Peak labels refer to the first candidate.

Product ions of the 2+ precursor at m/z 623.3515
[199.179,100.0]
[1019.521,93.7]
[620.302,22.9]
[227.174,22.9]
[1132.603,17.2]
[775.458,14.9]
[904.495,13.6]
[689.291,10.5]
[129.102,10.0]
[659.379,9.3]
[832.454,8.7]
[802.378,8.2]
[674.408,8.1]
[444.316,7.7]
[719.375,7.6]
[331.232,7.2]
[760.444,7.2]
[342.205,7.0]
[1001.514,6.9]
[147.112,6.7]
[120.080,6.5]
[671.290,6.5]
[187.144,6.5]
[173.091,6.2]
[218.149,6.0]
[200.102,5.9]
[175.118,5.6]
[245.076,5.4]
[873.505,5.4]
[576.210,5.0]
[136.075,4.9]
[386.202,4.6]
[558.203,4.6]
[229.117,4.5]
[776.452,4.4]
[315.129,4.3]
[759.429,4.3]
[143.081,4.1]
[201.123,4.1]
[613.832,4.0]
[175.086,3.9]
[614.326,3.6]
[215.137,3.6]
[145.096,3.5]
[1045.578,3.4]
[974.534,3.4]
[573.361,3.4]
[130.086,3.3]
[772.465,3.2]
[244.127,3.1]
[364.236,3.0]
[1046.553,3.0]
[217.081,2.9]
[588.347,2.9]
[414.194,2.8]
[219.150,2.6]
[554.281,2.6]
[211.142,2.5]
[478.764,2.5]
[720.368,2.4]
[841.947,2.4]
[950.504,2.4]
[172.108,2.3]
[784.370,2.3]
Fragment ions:
* 129.102 = y1-H2O
* 130.086 = y1-NH3
* 147.112 = y1
* 199.179 = a2
* 201.123 = y2-NH3
* 217.081 = DE-CO internal
* 218.149 = y2
* 227.174 = b2
* 229.117 = ID internal
* 245.076 = DE internal
* 331.232 = y3
* 342.205 = b3
* 444.316 = y4
* 554.281 = b5-H2O
* 573.361 = y5
* 674.408 = y6
* 775.458 = y7
* 784.370 = b7-H2O
* 802.378 = b7
* 904.495 = y8
* 1001.514 = y9-H2O
* 1019.521 = y9
* 1132.603 = y10
Candidates, best first:
1. IIDETTELLAK: 99%
Monoisotopic mass: 1244.6864 Da | Matched intensity: 64% | Bonds covered: 10 of 10 | Protein match: SET domain-containing protein (CELE_ZK1053.4, O45995) | Location: 161-171 | Organism: Caenorhabditis elegans | Precursor neutral mass: 1244.688 Da

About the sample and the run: Material from Caenorhabditis elegans was analysed. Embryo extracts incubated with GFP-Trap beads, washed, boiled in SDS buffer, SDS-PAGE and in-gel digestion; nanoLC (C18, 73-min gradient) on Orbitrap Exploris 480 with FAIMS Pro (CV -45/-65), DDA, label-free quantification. Experimental condition: material: embryos; treatment: heat stress (26 °C); extract: GFP-Trap immunoprecipitation. The proteins were cleaved with trypsin. Spectra were acquired by HCD fragmentation; the instrument was Orbitrap Exploris 480.